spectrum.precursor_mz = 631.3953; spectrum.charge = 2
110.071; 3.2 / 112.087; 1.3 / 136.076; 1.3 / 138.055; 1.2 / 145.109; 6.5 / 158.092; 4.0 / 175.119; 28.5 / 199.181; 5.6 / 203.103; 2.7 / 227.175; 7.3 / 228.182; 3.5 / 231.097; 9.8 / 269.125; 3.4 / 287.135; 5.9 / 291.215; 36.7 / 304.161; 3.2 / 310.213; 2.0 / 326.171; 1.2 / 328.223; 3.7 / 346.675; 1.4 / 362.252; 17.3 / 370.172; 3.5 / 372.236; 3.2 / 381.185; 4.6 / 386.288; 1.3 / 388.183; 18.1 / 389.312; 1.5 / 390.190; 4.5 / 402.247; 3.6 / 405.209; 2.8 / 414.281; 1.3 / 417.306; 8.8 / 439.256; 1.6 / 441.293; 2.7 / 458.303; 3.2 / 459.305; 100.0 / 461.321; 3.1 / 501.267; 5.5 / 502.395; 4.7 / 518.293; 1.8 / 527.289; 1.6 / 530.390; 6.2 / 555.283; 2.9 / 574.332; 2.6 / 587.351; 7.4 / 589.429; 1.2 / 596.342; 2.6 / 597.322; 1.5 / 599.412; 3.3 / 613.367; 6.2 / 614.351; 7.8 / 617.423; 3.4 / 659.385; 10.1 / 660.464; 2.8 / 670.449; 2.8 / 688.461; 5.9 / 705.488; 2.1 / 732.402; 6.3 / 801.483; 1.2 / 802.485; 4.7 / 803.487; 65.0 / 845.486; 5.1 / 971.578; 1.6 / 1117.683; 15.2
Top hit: (+144.10)-K(+144.10)ISADPAK(+144.10), probability 0.99
Modified residues: an iTRAQ 4-plex tag on the N-terminus, an iTRAQ 4-plex tag on K1 and an iTRAQ 4-plex tag on K8 | Formula: C48[13C]9H100N13[15N]3O15 | Calculated monoisotopic mass: 1260.7767 Da | Precursor error: -0.5 ppm | Intensity explained: 58% | Cleavages seen: 7 of 7 | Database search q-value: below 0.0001 | Organism: Mus musculus | Neutral mass: 1260.776 Da
Interpreted peaks:
- y1, 291.22
- y2, 362.25
- y3, 459.31
- y4, 574.33
- y6, 732.40
- y7, 845.49
- b1, 417.31
- b2, 530.39
- b3, 617.42
- b4, 688.46
- b5, 803.49
- b5++, 402.25
- b7, 971.58
- y3-H2O, 441.29
- b3-H2O, 599.41
- b4-H2O, 670.45
- a1, 389.31
- a2, 502.40
- a3, 589.43
- a4, 660.46
- intact tag, 145.11

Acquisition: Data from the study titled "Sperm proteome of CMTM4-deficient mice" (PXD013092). Sample organism: Mus musculus. Recorded for this sample: material: sperm; itraq mix: Cmtm4 knockout and wild type. Digest: trypsin. Data were collected on Q Exactive.